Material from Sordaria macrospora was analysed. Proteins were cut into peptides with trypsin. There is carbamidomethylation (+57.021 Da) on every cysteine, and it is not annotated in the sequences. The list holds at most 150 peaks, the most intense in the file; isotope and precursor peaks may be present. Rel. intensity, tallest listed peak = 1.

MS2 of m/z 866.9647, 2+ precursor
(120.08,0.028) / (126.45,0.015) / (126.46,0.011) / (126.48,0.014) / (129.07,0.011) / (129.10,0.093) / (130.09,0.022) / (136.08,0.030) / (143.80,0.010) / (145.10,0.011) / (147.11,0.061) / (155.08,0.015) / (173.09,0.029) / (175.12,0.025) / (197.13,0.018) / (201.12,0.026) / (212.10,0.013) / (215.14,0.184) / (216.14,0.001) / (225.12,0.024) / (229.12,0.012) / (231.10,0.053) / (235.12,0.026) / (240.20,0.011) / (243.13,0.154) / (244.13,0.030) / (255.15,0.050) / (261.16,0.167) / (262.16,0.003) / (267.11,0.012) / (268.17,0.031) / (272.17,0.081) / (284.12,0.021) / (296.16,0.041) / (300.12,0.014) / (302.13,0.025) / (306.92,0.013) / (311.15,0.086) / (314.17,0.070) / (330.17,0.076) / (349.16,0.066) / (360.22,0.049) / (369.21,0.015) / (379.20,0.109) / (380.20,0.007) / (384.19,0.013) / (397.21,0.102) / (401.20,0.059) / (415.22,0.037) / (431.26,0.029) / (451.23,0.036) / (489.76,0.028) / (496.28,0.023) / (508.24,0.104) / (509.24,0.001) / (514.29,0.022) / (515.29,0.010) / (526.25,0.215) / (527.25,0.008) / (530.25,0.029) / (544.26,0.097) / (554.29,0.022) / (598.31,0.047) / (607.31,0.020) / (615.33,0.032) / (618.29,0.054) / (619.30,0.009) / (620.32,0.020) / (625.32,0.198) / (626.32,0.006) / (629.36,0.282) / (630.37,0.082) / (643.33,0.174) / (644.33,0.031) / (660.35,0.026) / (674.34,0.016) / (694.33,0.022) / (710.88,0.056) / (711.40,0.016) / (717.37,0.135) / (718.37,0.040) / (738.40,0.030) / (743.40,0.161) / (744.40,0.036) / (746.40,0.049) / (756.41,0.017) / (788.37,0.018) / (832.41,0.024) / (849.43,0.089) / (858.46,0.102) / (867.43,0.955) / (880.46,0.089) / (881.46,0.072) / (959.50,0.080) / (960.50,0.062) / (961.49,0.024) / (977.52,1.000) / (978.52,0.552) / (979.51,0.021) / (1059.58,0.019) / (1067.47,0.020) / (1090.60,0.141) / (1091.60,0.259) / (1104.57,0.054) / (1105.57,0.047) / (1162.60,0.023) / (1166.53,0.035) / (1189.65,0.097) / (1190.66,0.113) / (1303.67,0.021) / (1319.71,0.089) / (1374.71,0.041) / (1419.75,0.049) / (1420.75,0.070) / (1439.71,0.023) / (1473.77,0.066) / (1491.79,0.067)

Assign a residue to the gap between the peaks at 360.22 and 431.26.
Between the peaks lies a gap of 71.04, matching alanine (A), for which the residue mass is 71.04.

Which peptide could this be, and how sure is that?
ELATEVLPHNPTAVNK
Conf.: 0.99

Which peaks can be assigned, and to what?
{"977.52": "y9+", "978.52": "y9+ M+1", "629.36": "y6+", "526.25": "b5-H2O+", "625.32": "b6-H2O+", "215.14": "a2+", "643.33": "b6+", "261.16": "y2+", "743.40": "y7+", "243.13": "b2+", "1090.60": "y10+", "1190.66": "y11+ M+1", "397.21": "b4-H2O+", "858.46": "parent-NH3++", "1189.65": "y11+", "544.26": "b5+", "129.10": "y1-H2O+", "880.46": "y8+", "630.37": "y6+ M+1", "959.50": "y9-H2O+", "330.17": "internal-TEV", "881.46": "y8+ M+1", "314.17": "b3+", "1420.75": "y13+ M+1", "349.16": "internal-PHN", "1473.77": "y14-NH3+", "960.50": "y9-H2O+ M+1", "147.11": "y1+", "401.20": "internal-ATEV", "1104.57": "b10+", "231.10": "internal-TE", "1419.75": "y13+", "360.22": "y3+", "1105.57": "b10+ M+1", "296.16": "b3-H2O+", "415.22": "b4+", "744.40": "y7+ M+1", "615.33": "a6+", "644.33": "b6+ M+1", "244.13": "y2-NH3+", "738.40": "b7-H2O+", "431.26": "y4+", "173.09": "internal-AT", "201.12": "internal-EV-CO", "235.12": "internal-PH", "302.13": "internal-ATE", "225.12": "b2-H2O+", "130.09": "y1-NH3+", "514.29": "y5-H2O+", "284.12": "internal-ATE-H2O", "756.41": "b7+", "369.21": "internal-PTAV", "155.08": "internal-AT-H2O", "212.10": "internal-NP", "229.12": "internal-EV", "145.10": "internal-AT-CO", "527.25": "b5-H2O+ M+1", "626.32": "b6-H2O+ M+1", "262.16": "y2+ M+1", "216.14": "a2+ M+1"}

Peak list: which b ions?
b2, b3, b4, b5, b6, b7 and b10.

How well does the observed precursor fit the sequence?
Error -0.4 ppm vs. calculated m/z 866.9651.

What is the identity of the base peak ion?
Ion: y9+. m/z: 977.52. Corresponds to the last 9 residues (PHNPTAVNK), charge 1+.

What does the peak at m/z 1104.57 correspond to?
What appears at m/z 1104.57 is b10+, namely the first 10 residues (ELATEVLPHN), charge 1+.